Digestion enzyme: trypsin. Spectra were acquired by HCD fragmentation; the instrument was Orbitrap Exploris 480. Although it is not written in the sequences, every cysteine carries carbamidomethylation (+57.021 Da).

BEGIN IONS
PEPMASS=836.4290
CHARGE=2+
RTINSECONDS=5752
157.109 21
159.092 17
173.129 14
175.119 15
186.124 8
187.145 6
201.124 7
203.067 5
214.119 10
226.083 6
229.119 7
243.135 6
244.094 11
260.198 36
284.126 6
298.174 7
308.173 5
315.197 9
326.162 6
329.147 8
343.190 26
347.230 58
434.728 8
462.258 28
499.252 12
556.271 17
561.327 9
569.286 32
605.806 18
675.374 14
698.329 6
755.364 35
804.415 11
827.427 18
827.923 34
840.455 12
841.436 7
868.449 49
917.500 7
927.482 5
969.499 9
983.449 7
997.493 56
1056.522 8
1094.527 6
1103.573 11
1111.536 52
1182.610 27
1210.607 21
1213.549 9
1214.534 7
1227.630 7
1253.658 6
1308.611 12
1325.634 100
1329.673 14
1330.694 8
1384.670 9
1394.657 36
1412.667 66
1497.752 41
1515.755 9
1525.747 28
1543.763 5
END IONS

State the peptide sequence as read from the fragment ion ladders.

For the precursor at m/z 836.4290 in charge state 2+, the neutral mass is 1670.843 Da.

Take water plus a proton (19.018) as the start and read the y series from the C-terminus:
y2 260.198: +241.180 = a gap that fits K + L/I (order open)
y3 347.230: +87.032 = S
y4 462.258: +115.028 = D
y5 561.327: +99.069 = V
y6 675.374: +114.047 = N
y7 804.415: +129.041 = E
y8 917.500: +113.085 = L/I
y9 1103.573: +186.073 = W
y11 1329.673: +226.100 = a gap that fits E + P (order open)
y12 1515.755: +186.082 = W
From the last y ion to the intact peptide (MH+): 156.10 = R

b series read N-terminus first; origin at a proton (1.007):
b2 343.190: +342.183 = a gap that fits R + W (order open)
b4 569.286: +226.096 = a gap that fits E + P (order open)
b5 755.364: +186.078 = W
b6 868.449: +113.085 = L/I
b7 997.493: +129.044 = E
b8 1111.536: +114.043 = N
b9 1210.607: +99.071 = V
b10 1325.634: +115.027 = D
b11 1412.667: +87.033 = S
b12 1525.747: +113.080 = L/I
Last b ion to MH+ minus water: 128.09 = K

Reading, N- to C-terminus: RW[226.096]WLENVDSLK (unresolved stretches are given as masses). Mass does not tell L from I, so L stands for either.

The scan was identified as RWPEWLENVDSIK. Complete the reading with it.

PE weighs 226.095, for the gap of 226.096.
Its calculated mass is 1670.842 Da, and the precursor gives 1670.843.

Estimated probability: 99%
Marked peaks: imm. W at 159.092, int SI-28 at 173.129, int NV-28 at 186.124, int SI at 201.124, int DS at 203.067, int NV at 214.119, int EN-18 at 226.083, int LE at 243.135, int EN at 244.094, y2 at 260.198, a2 at 315.197, b2-17 at 326.162, int NVD at 329.147, b2 at 343.190, y3 at 347.230, b6(2+) at 434.728, y4 at 462.258, b7(2+) at 499.252, b8(2+) at 556.271, y5 at 561.327, b4 at 569.286, b9(2+) at 605.806, y6 at 675.374, b11-17(2+) at 698.329, b5 at 755.364, y7 at 804.415, p-18(2+) at 827.427, p-17(2+) at 827.923, a6 at 840.455, b6 at 868.449, y8 at 917.500, a7 at 969.499, b7 at 997.493, y9 at 1103.573, b8 at 1111.536, a9 at 1182.610, b9 at 1210.607, b10-17 at 1308.611, b10 at 1325.634, y11 at 1329.673, a11 at 1384.670, b11-18 at 1394.657, b11 at 1412.667, y12-18 at 1497.752, y12 at 1515.755, b12 at 1525.747